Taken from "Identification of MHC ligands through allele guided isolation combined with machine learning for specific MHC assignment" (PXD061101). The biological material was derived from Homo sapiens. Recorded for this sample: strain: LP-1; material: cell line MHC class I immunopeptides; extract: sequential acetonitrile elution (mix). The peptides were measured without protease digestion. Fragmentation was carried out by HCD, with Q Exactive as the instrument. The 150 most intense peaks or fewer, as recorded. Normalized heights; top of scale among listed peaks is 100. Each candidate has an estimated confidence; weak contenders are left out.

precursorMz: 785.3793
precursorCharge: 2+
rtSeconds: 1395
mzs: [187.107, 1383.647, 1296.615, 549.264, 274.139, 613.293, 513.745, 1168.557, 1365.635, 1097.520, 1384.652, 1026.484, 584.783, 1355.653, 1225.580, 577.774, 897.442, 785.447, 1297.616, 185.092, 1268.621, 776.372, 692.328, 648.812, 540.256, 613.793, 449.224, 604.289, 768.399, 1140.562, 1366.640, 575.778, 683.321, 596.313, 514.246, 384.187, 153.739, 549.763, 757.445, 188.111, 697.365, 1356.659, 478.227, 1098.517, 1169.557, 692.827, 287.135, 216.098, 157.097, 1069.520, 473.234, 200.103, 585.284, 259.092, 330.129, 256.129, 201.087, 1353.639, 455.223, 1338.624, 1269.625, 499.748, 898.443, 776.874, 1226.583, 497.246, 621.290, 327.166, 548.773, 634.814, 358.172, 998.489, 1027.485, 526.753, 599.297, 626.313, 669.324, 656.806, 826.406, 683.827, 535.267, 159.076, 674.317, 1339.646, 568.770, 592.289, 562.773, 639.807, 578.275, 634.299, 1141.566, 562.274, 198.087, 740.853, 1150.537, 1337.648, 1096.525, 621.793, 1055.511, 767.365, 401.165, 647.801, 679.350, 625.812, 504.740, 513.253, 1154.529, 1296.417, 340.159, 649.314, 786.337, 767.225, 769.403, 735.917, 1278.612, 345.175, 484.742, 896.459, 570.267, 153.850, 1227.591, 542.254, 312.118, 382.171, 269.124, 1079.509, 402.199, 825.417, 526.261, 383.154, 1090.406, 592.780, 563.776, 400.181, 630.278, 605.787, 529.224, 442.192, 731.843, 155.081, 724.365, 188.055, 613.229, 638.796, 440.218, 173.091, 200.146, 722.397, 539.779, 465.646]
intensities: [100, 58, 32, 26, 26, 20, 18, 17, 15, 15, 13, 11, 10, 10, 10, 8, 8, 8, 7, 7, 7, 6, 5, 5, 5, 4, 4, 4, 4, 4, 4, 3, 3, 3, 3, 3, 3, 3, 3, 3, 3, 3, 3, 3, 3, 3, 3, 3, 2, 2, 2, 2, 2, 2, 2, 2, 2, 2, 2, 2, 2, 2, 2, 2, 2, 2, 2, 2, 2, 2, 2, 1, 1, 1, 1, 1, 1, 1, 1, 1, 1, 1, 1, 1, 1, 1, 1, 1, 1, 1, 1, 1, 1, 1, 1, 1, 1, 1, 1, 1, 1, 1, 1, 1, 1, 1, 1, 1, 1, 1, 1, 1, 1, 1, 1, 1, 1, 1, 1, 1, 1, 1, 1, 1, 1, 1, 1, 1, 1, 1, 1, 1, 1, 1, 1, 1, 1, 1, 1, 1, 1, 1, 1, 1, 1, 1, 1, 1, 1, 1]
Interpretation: APRGDVTAEEAAGASPA (prob. 0.99)
Mods: none | Molecular formula: C64H104N20O26 | Theoretical neutral mass: 1568.7431 Da | Mass error: +0.6 ppm | Bond coverage: 12 of 16 | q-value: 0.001 | Protein match: MARCKS-related protein (MARCKSL1, P49006) | Protein's organism: Homo sapiens | Observed mass: 1568.744 Da | Residues whose order the peaks leave open: A1-D5
What each peak is:
187.107 y2
274.139 y3
345.175 y4
402.199 y5
473.234 y6
497.246 b5
596.313 b6
697.365 b7
768.399 b8
897.442 b9
449.224 b9^2+
1026.484 b10
513.745 b10^2+
1097.520 b11
549.264 b11^2+
1168.557 b12
584.783 b12^2+
1225.580 b13
613.293 b13^2+
1296.615 b14
648.812 b14^2+
1383.647 b15
692.328 b15^2+
740.853 b16^2+
256.129 y3-H2O
327.166 y4-H2O
384.187 y5-H2O
455.223 y6-H2O
526.261 y7-H2O
679.350 b7-H2O
440.218 b9-H2O^2+
504.740 b10-H2O^2+
1079.509 b11-H2O
540.256 b11-H2O^2+
1150.537 b12-H2O
575.778 b12-H2O^2+
604.289 b13-H2O^2+
1278.612 b14-H2O
639.807 b14-H2O^2+
1365.635 b15-H2O
683.321 b15-H2O^2+
731.843 b16-H2O^2+
998.489 a10
1069.520 a11
1140.562 a12
1268.621 a14
1355.653 a15
776.372 precursor-H2O^2+
155.081 internal-TA-H2O
157.097 internal-SP-CO
159.076 internal-AS
173.091 internal-TA
185.092 internal-SP
198.087 internal-GAS-H2O
200.103 internal-AAG
201.087 internal-AE
216.098 internal-GAS
259.092 internal-EE
287.135 internal-AGAS
312.118 internal-AEE-H2O
330.129 internal-AEE
401.165 internal-AEEA
188.111 y2 iso1
514.246 b10^2+ iso1
549.763 b11^2+ iso1
585.284 b12^2+ iso1
613.793 b13^2+ iso1
649.314 b14^2+ iso1
683.827 b15-H2O^2+ iso1
692.827 b15^2+ iso1
769.403 b8 iso1
776.874 precursor-H2O^2+ iso1
898.443 b9 iso1
1027.485 b10 iso1
1098.517 b11 iso1
1141.566 a12 iso1
1169.557 b12 iso1
1226.583 b13 iso1
1227.591 b13 iso2
1269.625 a14 iso1
1297.616 b14 iso1
1356.659 a15 iso1
1366.640 b15-H2O iso1
1384.652 b15 iso1